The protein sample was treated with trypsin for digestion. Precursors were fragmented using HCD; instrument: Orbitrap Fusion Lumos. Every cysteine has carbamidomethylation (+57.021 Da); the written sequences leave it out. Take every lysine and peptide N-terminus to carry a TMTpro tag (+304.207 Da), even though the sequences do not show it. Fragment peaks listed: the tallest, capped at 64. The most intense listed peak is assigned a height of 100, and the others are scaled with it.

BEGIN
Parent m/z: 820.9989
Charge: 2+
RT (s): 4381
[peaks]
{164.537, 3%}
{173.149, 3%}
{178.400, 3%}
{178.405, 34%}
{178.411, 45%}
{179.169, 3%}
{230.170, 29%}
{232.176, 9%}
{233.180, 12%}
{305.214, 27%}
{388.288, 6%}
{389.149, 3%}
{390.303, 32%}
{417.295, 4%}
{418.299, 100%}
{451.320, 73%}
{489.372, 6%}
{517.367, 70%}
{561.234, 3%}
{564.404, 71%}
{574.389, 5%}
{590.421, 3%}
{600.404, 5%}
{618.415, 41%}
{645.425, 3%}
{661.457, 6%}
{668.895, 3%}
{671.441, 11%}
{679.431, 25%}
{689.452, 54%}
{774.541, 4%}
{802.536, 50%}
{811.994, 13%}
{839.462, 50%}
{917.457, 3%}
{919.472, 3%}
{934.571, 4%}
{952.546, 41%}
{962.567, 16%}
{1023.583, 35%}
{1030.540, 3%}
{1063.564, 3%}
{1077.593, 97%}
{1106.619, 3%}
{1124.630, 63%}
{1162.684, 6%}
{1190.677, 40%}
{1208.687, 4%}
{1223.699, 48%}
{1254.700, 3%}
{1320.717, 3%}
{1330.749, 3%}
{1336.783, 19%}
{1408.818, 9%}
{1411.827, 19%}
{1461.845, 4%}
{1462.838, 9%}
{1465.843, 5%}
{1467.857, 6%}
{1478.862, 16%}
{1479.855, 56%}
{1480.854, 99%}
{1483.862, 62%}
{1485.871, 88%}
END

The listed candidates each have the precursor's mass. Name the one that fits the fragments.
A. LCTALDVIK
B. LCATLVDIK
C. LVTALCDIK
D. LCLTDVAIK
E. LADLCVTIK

C, that is, LVTALCDIK. Count of matched b and y ions: 6 for A, 8 for B, 16 for C, 6 for D and 6 for E.

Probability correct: 0.99
Ion assignments:
y1 451.320
y2 564.404
y3 679.431
y4 839.462
y5 952.546
y6 1023.583
y7 1124.630
y8 1223.699
b1 418.299
b2 517.367
b3 618.415
b4 689.452
b5 802.536
b6 962.567
b7 1077.593
b8 1190.677
y7-H2O 1106.619
b3-H2O 600.404
b4-H2O 671.441
a1 390.303
a2 489.372
a3 590.421
a4 661.457
a5 774.541
a6 934.571
a8 1162.684
precursor-H2O^2 811.994
internal-LCD 389.149
whole tag 305.214